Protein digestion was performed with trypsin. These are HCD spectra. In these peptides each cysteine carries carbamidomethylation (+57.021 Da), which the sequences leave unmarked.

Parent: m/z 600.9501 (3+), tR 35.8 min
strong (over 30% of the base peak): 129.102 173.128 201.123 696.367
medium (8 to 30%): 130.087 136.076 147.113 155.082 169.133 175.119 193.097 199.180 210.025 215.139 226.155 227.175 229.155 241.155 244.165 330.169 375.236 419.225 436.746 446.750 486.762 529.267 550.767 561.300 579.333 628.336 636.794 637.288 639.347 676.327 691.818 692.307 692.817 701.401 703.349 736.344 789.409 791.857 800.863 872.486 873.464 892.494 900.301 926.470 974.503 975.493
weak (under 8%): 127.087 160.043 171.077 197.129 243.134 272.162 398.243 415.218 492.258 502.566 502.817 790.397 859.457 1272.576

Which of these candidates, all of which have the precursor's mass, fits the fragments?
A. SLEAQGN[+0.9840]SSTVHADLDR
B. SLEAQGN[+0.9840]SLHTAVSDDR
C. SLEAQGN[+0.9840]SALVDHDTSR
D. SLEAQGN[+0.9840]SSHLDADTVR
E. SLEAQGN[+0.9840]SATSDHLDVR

Answer: D

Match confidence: 0.99
Ions assigned:
mz,ion
173.128,a2
175.119,y1
201.123,b2
330.169,b3
375.236,y3
529.267,b5
550.767,y10²⁺
561.300,y5
636.794,y12²⁺
676.327,y6
691.818,y13-H2O²⁺
692.307,y13-NH3²⁺
736.344,y14²⁺
789.409,y7
791.857,y15-H2O²⁺
800.863,y15²⁺
926.470,y8
1272.576,y12